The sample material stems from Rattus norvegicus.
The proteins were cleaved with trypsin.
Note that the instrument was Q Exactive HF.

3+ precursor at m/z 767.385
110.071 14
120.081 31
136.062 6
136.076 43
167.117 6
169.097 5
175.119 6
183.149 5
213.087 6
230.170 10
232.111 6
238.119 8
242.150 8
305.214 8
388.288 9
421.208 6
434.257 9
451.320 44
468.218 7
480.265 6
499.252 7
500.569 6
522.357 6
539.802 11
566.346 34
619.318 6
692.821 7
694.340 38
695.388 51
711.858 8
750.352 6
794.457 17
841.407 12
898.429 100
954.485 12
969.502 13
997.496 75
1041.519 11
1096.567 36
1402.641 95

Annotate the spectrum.
120.081 is imm F | 136.076 is imm Y | 305.214 is cleaved tag | 434.257 is b1 | 451.320 is y1 | 566.346 is y2 | 694.340 is b3 | 695.388 is y3 | 794.457 is y4 | 841.407 is b4 | 898.429 is b5 | 954.485 is y5 | 969.502 is a6 | 997.496 is b6 | 1041.519 is y6 | 1096.567 is b7

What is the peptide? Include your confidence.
{"[+304.2071]-EMEFGVVYSC[+57.0215]VEDK[+304.2071]": "almost certain, 99%"}

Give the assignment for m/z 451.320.
Identity of m/z 451.320: y1 - the last residue (K), charge 1+.

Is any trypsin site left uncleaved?
None were missed.

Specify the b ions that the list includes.
b1, b3, b4, b5, b6 and b7.

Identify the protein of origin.
Inositol monophosphatase 1 (Impa1, P97697), residues 116 to 129.